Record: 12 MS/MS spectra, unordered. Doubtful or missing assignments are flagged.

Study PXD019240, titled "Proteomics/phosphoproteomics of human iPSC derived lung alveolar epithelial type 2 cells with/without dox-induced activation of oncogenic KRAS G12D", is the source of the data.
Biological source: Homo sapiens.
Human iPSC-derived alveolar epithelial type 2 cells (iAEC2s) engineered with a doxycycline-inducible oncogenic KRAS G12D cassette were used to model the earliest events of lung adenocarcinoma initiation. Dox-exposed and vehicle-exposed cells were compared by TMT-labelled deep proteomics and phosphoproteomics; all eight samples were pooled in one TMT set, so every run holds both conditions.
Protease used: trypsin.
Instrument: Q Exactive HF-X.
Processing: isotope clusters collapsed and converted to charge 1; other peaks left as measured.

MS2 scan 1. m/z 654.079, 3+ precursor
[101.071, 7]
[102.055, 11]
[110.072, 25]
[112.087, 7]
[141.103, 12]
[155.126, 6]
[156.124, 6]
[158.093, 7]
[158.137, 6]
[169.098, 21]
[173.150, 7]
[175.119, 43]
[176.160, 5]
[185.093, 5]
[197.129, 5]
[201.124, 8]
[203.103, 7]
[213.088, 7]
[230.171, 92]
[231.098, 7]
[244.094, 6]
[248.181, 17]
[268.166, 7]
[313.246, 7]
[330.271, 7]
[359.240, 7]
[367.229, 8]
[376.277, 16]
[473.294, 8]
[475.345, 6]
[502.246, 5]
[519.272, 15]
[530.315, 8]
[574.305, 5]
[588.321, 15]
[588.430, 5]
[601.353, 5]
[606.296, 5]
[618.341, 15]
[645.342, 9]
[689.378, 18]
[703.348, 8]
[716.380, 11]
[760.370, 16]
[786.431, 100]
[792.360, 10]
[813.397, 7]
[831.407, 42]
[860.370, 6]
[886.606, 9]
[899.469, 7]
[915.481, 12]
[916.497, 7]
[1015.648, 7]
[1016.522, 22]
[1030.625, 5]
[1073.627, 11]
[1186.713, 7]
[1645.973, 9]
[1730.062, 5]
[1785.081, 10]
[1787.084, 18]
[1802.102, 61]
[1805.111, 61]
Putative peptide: [TMT6plex]-EK[TMT6plex]VEELIK[TMT6plex]QR picked at isotope +1 (confidence 70%)
Fragment annotation: intact tag (230.171) | y1+ (175.119) | imm(E) (102.055) | b5+ (1073.627) | y5+ (886.606) | y6+ (1015.648) | imm(Q) (101.071) | y1-NH3+ (158.093) | b6+ (1186.713) | imm(R-NH3) (112.087)

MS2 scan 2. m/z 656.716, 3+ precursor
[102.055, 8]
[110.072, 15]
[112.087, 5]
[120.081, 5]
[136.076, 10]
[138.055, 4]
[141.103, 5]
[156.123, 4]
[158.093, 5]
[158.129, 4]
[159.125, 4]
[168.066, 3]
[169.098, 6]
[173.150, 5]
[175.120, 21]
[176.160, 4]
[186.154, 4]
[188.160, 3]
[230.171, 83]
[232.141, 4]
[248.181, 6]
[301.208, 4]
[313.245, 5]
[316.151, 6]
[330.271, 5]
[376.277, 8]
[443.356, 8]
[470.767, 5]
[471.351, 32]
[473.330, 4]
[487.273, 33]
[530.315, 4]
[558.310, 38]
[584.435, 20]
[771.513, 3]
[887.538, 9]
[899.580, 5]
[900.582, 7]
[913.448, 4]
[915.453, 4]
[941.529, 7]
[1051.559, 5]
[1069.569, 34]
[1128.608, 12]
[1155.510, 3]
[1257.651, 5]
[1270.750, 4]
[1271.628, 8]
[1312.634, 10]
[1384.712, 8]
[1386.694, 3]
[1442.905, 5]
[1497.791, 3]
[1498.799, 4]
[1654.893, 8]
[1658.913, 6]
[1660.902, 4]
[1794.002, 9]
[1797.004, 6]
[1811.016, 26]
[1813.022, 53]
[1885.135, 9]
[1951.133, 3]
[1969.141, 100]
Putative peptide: K[TMT6plex]IILSDEGK[TMT6plex]MYGR (confidence 80%) / [TMT6plex]-KIILSDEGK[TMT6plex]MYGR (confidence 15%)
Fragment annotation (top candidate): intact tag (230.171) | y7+ (1069.569) | b2+ (471.351) | y1+ (175.120) | b3+ (584.435) | imm(Y) (136.076) | y10+ (1384.712) | a2+ (443.356) | imm(E) (102.055) | y9+ (1271.628) | int LSD (316.151) | a1+ (330.271) | b6+ (899.580) | b9+ (1442.905) | y7-H2O+ (1051.559) | y1-NH3+ (158.093) | imm(R-NH3) (112.087) | y6++ (470.767) | y11+ isotope (1498.799) | y2+ (232.141) | y11+ (1497.791)

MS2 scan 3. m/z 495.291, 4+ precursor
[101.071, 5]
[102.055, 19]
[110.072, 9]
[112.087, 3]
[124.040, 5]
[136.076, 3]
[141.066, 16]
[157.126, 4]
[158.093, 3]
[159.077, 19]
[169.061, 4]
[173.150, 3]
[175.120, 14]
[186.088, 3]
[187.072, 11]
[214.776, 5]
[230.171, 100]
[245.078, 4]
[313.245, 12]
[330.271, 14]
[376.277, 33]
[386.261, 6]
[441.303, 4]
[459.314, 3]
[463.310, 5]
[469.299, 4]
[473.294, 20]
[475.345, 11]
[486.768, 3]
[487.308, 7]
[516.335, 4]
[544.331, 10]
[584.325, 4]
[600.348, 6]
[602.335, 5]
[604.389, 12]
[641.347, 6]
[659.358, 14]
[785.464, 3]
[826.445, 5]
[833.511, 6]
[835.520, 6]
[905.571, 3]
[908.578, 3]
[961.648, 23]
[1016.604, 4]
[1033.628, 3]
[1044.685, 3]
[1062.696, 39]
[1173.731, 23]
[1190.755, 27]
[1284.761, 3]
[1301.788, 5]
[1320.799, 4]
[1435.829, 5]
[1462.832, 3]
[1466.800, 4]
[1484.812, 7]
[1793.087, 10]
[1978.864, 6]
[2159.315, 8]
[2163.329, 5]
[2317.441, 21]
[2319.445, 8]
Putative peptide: GEK[TMT6plex]DEQTK[TMT6plex]EVK[TMT6plex] (confidence 99%)
Molecular formula: C77[13C]12H151N18[15N]3O28 | Cleavages seen: 9 of 10
Fragment annotation: intact tag (230.171) | y5+ (1062.696) | y1+ (376.277) | y6+ (1190.755) | y6-NH3+ (1173.731) | y4+ (961.648) | a2+ (159.077) | imm(E) (102.055) | b4+ (659.358) | y3+ (604.389) | y2+ (475.345) | b2+ (187.072) | b3+ (544.331) | b4-H2O+ (641.347) | int EK[TMT6plex]D (602.335) | y7-H2O+ (1301.788) | imm(Q) (101.071) | b2-H2O+ (169.061) | int EK[TMT6plex]D-H2O (584.325) | a3+ (516.335) | y5-H2O+ (1044.685)

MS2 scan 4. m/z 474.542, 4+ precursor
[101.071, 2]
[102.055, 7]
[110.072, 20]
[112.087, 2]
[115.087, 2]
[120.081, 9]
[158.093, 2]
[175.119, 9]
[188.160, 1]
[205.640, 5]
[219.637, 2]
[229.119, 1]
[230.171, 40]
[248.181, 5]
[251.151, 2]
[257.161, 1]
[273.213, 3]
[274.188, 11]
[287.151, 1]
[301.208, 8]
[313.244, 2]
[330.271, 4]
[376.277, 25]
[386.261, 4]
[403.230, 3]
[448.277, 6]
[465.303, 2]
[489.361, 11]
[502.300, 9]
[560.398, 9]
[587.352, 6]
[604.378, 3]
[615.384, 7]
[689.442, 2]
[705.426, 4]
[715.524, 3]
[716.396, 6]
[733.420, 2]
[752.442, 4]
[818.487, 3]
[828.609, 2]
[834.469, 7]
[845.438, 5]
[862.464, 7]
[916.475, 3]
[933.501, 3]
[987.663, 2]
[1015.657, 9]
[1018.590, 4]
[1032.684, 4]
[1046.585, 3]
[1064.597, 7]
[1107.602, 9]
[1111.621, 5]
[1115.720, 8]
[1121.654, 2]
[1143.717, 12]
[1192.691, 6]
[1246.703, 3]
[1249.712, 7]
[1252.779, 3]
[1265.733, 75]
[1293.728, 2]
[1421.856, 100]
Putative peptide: [TMT6plex]-SIK[Succinyl]K[TMT6plex]QHLVEVR (confidence 90%)
Molecular formula: C79[13C]8H149N21[15N]2O23 | Cleavages seen: 7 of 10
Fragment annotation: intact tag (230.171) | imm(H) (110.072) | b5+ (1143.717) | y2+ (274.188) | b4+ (1015.657) | y1+ (175.119) | y4+ (502.300) | a5+ (1115.720) | y5+ (615.384) | imm(E) (102.055) | y6+ (752.442) | y3+ (403.230) | y1-NH3+ (158.093) | a4+ (987.663) | imm(R-NH3) (112.087) | imm(Q) (101.071) | y2-NH3+ (257.161)

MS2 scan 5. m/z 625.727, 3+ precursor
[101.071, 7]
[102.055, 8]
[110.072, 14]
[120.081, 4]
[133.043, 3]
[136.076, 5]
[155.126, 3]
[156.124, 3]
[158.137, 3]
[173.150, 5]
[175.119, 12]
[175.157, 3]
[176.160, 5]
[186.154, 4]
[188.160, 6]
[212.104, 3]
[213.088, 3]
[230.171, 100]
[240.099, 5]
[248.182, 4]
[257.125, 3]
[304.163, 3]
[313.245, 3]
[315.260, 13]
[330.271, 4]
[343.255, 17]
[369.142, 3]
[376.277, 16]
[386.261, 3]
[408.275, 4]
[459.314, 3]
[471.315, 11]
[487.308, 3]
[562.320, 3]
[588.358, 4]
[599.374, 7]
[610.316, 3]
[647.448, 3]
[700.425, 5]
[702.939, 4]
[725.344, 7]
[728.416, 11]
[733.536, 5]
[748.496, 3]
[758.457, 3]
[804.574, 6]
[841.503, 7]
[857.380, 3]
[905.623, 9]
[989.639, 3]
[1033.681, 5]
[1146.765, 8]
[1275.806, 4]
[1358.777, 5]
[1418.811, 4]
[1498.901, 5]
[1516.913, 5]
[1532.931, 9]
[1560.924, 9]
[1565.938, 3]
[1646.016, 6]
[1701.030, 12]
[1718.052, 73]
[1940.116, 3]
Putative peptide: [TMT6plex]-IQQELQTAK[TMT6plex]K[TMT6plex] picked at isotope +1 (confidence 99%)
Molecular formula: C75[13C]12H151N18[15N]3O23 | Cleavages seen: 9 of 9
Fragment annotation: intact tag (230.171) | b1+ (343.255) | y1+ (376.277) | a1+ (315.260) | b4+ (728.416) | b2+ (471.315) | y4+ (905.623) | y6+ (1146.765) | imm(E) (102.055) | imm(Q) (101.071) | b3+ (599.374) | b5+ (841.503) | y3+ (804.574) | a4+ (700.425) | y2+ (733.536) | y5+ (1033.681) | b9+ (1498.901) | y7+ (1275.806)

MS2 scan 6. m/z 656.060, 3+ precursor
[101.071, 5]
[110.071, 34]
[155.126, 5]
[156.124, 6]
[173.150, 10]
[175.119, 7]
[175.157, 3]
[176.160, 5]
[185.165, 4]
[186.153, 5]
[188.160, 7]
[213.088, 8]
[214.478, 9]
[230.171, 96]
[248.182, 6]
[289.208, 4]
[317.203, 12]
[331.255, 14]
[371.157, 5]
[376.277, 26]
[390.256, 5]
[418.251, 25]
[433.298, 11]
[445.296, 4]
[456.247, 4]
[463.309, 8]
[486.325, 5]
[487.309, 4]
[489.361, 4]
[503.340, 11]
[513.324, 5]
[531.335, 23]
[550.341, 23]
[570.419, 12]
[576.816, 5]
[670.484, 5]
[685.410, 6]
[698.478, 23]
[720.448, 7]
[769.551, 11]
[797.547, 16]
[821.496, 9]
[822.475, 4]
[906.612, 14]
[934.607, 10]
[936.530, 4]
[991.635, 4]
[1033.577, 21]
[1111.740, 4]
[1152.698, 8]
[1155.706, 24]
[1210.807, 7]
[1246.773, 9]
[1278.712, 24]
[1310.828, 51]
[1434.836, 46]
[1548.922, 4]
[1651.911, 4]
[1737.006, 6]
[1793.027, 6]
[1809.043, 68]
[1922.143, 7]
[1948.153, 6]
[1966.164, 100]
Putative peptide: [TMT6plex]-STLPGSTTSNK[TMT6plex]GK[TMT6plex] picked at isotope +1 (confidence 99%)
Molecular formula: C76[13C]12H152N19[15N]3O27 | Cleavages seen: 7 of 12
Fragment annotation: intact tag (230.171) | y10+ (1434.836) | y1+ (376.277) | b2+ (418.251) | b3+ (531.335) | b1+ (317.203) | a3+ (503.340) | y2+ (433.298) | b5+ (685.410) | b3-H2O+ (513.324) | a2+ (390.256) | a1+ (289.208) | y5-H2O++ (487.309) | y5+ (991.635)

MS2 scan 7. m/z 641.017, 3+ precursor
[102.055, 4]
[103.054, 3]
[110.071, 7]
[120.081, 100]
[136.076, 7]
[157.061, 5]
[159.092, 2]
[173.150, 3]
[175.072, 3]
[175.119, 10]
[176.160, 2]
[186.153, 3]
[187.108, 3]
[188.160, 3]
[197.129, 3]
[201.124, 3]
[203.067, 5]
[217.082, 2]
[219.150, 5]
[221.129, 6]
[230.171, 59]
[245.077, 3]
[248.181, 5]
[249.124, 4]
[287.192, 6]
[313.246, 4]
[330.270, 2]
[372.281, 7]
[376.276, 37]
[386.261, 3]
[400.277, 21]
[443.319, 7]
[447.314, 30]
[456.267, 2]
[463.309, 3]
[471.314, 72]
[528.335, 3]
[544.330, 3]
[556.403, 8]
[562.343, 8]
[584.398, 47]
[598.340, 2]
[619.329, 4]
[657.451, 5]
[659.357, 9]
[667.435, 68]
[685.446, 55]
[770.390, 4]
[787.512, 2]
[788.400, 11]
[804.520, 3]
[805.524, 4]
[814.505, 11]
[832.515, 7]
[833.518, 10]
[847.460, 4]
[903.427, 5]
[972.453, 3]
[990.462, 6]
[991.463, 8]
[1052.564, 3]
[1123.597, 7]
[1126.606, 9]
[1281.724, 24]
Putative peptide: [TMT6plex]-GLAITFVSDEN[Ammonia-loss]DAK[TMT6plex] (confidence 75%)
Fragment annotation: imm(F) (120.081) | b3+ (471.314) | b5-H2O+ (667.435) | intact tag (230.171) | b5+ (685.446) | b4+ (584.398) | y1+ (376.276) | y2+ (447.314) | b2+ (400.277) | y5+ (788.400) | b6-H2O+ (814.505) | y4+ (659.357) | a4+ (556.403) | y3+ (562.343) | a2+ (372.281) | b6+ (832.515) | a3+ (443.319) | int TF-CO (221.129) | b1+ (287.192) | y7+ (990.462) | y6+ (903.427) | int SD (203.067) | a5+ (657.451) | y5-H2O+ (770.390) | imm(E) (102.055) | int TF (249.124) | y7-H2O+ (972.453) | a6+ (804.520) | y3-H2O+ (544.330) | int SD-CO (175.072) | int VS (187.108) | int DE (245.077) | int DE-CO (217.082)

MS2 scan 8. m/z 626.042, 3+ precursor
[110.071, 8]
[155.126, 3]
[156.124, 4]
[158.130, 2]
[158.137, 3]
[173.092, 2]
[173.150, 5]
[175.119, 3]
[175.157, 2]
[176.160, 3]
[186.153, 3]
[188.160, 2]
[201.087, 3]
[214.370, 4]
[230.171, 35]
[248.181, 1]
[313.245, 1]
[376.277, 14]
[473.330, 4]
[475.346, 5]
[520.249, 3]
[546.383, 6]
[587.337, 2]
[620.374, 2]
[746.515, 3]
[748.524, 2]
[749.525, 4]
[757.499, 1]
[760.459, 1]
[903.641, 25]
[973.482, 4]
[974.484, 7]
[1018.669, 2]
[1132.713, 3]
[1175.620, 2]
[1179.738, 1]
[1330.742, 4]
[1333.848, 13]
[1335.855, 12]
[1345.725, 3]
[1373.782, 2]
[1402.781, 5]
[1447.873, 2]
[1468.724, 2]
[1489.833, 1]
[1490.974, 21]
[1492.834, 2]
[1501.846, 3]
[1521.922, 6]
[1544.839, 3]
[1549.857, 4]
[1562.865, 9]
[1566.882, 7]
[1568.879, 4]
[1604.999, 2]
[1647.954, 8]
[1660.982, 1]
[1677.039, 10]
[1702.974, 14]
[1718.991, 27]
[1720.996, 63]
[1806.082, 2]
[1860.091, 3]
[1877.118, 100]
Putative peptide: AEADK[TMT6plex]NDK[TMT6plex]AVK[TMT6plex] (confidence 90%)
Molecular formula: C73[13C]12H145N18[15N]3O25 | Cleavages seen: 8 of 10
Fragment annotation: intact tag (230.171) | y4+ (903.641) | y1+ (376.277) | y3+ (546.383) | y2+ (475.346) | b7+ (973.482) | b8+ (1330.742) | y6+ (1132.713) | b2+ (201.087) | prec-NH3+++ (620.374) | a2+ (173.092) | y8+ (1604.999) | y5+ (1018.669)

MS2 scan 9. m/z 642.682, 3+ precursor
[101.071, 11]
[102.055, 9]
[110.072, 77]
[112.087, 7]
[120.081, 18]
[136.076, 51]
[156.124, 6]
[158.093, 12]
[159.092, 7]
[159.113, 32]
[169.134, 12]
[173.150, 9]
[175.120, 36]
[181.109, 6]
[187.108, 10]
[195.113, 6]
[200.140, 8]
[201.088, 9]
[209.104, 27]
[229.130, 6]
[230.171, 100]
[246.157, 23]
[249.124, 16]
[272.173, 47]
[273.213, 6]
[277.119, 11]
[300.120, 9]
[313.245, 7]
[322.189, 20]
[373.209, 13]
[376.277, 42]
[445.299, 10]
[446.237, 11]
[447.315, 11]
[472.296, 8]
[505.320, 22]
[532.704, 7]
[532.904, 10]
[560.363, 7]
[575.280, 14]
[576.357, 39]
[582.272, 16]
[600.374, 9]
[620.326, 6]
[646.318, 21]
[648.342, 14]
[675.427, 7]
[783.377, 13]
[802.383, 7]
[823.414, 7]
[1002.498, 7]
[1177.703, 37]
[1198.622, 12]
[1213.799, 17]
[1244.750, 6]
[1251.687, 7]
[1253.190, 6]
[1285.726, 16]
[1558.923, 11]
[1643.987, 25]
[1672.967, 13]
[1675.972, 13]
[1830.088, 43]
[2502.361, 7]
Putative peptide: AHLMEIQVNGGTVAEK[TMT6plex] (confidence 99%)
Molecular formula: C80[13C]4H141N22[15N]O26S | Cleavages seen: 8 of 15
Fragment annotation: intact tag (230.171) | imm(H) (110.072) | y1+ (376.277) | y3+ (576.357) | b2+ (209.104) | y2+ (505.320) | b3+ (322.189) | b5+ (582.272) | imm(Q) (101.071) | imm(E) (102.055) | y4+ (675.427) | b7+ (823.414) | a2+ (181.109)

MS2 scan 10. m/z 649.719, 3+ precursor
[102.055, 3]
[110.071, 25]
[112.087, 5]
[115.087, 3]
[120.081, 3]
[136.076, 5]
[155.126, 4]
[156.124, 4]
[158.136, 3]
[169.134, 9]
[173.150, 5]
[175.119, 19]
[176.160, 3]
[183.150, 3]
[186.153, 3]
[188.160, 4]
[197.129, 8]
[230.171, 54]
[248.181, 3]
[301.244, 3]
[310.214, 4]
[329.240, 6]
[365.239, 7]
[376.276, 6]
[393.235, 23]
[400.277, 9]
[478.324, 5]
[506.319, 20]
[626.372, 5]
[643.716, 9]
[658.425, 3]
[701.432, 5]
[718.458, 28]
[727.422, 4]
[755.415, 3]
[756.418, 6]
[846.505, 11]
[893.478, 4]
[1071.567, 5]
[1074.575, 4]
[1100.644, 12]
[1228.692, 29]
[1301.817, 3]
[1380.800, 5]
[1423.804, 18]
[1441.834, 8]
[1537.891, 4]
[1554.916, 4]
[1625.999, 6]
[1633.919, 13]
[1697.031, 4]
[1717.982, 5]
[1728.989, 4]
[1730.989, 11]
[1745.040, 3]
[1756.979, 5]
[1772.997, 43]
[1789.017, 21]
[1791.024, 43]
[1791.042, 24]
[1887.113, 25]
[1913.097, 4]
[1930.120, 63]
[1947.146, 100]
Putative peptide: [TMT6plex]-YIPSRGPLDK[TMT6plex]WR picked at isotope +1 (confidence 75%)
Fragment annotation: intact tag (230.171) | b9+ (1228.692) | y3+ (718.458) | b1+ (393.235) | b2+ (506.319) | y1+ (175.119) | y10-NH3+ (1423.804) | y7+ (1100.644) | b5+ (846.505) | prec-NH3+++ (643.716) | a1+ (365.239) | imm(Y) (136.076) | a2+ (478.324) | imm(R-NH3) (112.087) | y3-NH3+ (701.432)

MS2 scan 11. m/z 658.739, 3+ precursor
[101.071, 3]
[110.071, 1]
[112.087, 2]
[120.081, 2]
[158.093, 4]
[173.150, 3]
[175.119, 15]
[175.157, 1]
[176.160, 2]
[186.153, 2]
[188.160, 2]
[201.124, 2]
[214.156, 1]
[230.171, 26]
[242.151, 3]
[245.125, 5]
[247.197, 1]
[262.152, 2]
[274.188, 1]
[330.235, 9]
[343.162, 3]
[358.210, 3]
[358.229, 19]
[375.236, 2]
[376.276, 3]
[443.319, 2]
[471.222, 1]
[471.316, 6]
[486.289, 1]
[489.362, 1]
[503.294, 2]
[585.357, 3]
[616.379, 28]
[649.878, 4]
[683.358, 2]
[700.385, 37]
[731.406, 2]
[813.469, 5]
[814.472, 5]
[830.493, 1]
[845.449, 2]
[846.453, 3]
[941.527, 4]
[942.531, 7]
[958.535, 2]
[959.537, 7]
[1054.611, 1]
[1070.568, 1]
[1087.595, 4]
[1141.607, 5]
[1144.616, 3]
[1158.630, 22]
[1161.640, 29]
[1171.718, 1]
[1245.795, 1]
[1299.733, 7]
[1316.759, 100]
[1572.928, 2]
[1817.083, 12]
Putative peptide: [TMT6plex]-QLESSRAK[TMT6plex]LQISR (confidence 85%)
Molecular formula: C79[13C]8H154N24[15N]2O25 | Cleavages seen: 7 of 12
Fragment annotation: y5+ (616.379) | intact tag (230.171) | b1+ (358.229) | y1+ (175.119) | a1+ (330.235) | b2+ (471.316) | y2-NH3+ (245.125) | y1-NH3+ (158.093) | y3-NH3+ (358.210) | imm(Q) (101.071) | y2+ (262.152) | imm(R-NH3) (112.087) | y4+ (503.294) | a2+ (443.319) | y3+ (375.236)

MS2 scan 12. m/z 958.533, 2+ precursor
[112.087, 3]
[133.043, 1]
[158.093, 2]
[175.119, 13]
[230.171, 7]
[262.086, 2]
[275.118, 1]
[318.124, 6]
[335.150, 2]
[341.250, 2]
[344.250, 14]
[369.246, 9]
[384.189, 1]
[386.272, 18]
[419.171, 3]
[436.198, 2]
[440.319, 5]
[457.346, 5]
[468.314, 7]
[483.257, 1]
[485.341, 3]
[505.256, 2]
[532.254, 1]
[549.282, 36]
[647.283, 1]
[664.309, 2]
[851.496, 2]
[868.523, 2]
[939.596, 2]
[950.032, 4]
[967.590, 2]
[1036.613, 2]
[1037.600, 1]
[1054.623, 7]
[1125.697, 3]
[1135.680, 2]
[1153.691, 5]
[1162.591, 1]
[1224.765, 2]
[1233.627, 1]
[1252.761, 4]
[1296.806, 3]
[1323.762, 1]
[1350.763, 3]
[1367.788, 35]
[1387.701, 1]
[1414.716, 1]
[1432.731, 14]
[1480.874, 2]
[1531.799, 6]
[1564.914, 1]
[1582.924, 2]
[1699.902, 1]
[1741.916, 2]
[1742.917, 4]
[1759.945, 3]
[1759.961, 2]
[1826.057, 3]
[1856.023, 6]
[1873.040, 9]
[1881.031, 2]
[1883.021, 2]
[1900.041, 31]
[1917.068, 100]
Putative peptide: [TMT6plex]-RVPTANVSVVDLTC[Carbamidomethyl]R (confidence 99%)
Molecular formula: C78[13C]4H143N24[15N]O25S | Cleavages seen: 13 of 14
Fragment annotation: y4+ (549.282) | b11+ (1367.788) | b1+ (386.272) | y1+ (175.119) | intact tag (230.171) | b8+ (1054.623) | b2-NH3+ (468.314) | y2-NH3+ (318.124) | b9+ (1153.691) | a2+ (457.346) | b10+ (1252.761) | a9+ (1125.697) | y3-NH3+ (419.171) | b11-NH3+ (1350.763) | b2+ (485.341) | imm(R-NH3) (112.087) | a10+ (1224.765) | y2+ (335.150) | b6+ (868.523) | int TC[Carbamidomethyl] (262.086) | y1-NH3+ (158.093) | b9-H2O+ (1135.680) | y3+ (436.198) | b8-H2O+ (1036.613) | y5+ (664.309) | b7+ (967.590) | b12+ (1480.874) | a7+ (939.596) | b6-NH3+ (851.496) | b8-NH3+ (1037.600) | imm(C(cam)) (133.043) | y11+ (1233.627) | y4-NH3+ (532.254) | y10+ (1162.591) | int PTANV (483.257) | int PTAN (384.189) | y5-NH3+ (647.283)